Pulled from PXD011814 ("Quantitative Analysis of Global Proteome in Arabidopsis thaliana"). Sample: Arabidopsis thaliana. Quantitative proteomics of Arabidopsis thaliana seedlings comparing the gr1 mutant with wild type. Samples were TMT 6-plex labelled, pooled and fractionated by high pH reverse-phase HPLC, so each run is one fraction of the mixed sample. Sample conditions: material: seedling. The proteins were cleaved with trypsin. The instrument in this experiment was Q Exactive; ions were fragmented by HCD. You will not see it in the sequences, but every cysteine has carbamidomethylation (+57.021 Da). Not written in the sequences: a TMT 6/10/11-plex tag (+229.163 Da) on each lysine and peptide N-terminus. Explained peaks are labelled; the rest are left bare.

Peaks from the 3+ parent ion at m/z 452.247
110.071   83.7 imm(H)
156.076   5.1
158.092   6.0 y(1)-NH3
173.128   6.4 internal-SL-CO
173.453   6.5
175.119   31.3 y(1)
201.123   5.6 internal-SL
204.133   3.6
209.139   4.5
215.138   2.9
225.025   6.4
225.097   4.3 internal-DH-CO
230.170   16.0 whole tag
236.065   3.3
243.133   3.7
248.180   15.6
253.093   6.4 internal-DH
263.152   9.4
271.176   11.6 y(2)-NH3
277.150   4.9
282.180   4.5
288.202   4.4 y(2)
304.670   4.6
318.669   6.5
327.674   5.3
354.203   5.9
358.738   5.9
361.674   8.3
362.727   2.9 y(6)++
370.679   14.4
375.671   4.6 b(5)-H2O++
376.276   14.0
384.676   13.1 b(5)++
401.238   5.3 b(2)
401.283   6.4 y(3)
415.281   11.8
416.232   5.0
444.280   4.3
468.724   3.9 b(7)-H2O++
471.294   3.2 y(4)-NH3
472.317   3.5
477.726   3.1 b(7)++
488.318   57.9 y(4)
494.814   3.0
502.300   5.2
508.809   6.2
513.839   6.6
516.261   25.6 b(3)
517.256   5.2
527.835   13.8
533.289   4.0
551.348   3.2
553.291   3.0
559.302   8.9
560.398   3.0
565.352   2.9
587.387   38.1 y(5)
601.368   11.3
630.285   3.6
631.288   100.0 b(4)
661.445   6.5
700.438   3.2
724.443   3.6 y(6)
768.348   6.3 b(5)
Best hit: GNDDHVSLIR, 99%
Chemical formula: C54[13C]4H96N17[15N]O19; Backbone bonds with an ion: 8 of 9; Neutral mass: 1353.719 Da